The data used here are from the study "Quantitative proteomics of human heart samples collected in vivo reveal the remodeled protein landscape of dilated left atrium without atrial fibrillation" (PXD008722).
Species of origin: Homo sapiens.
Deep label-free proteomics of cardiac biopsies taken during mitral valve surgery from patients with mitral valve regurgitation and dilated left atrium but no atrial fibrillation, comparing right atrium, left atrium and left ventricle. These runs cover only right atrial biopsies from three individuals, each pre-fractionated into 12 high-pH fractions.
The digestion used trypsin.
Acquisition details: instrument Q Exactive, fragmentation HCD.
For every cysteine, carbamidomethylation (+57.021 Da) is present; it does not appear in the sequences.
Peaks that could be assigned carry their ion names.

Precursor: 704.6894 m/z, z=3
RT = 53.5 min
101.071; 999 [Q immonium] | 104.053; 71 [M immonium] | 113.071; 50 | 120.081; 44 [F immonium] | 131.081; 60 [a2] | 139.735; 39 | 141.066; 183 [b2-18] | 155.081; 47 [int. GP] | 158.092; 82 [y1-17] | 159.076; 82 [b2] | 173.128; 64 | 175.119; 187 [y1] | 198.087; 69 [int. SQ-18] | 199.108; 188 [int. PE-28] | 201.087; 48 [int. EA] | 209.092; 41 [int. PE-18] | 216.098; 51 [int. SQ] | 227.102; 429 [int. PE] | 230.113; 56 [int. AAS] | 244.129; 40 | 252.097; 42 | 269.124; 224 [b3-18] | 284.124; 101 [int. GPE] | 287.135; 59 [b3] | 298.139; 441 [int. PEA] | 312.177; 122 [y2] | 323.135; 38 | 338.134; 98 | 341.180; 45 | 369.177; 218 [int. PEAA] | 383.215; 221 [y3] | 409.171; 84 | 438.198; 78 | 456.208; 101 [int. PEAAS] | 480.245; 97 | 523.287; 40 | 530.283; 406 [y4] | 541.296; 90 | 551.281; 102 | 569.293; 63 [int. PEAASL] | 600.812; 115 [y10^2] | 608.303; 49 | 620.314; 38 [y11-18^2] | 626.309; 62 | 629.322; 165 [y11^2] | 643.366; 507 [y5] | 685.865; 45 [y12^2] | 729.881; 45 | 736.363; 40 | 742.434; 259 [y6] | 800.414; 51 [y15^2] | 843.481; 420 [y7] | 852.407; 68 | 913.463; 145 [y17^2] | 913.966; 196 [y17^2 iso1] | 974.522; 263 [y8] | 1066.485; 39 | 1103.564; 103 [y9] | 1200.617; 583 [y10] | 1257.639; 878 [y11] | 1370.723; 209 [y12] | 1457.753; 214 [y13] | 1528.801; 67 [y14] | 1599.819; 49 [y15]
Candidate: ASQPEAASLGPEMTVLFAHR (high)
Elemental formula: C92H146N26O29S | Theoretical neutral mass: 2111.0470 Da | Matched intensity: 88% | Bonds covered: 17 of 19 | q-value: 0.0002 | Protein: E3 ubiquitin-protein ligase SH3RF2 (SH3RF2, Q8TEC5) | Position in protein: 673-692 | Order not fixed by the main ion series: A1-S2, P4-E5